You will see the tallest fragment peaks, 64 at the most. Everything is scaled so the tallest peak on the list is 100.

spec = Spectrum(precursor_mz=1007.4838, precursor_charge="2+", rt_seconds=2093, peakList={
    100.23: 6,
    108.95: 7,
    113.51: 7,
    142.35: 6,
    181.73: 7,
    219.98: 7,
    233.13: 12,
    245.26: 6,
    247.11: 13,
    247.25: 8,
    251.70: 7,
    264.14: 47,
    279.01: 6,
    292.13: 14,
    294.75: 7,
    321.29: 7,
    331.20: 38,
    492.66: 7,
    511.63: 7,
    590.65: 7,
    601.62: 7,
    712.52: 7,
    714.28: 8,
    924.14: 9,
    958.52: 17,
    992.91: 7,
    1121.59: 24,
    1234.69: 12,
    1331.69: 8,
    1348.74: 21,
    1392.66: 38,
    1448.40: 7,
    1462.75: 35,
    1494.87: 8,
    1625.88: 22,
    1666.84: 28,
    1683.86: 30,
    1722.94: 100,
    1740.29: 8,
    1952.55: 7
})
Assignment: QYPYNNLYLERGGDPSK
Estimated confidence: 60%
Fragment assignments:
ion	m/z
y3	331.20
y13	1462.75
b2	292.13
a2	264.14

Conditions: Sample organism: Homo sapiens. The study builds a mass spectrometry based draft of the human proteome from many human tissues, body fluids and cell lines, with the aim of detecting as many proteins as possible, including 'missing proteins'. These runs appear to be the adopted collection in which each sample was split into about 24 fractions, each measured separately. The peptides result from digestion with trypsin. The technique used to fragment the peptides was HCD.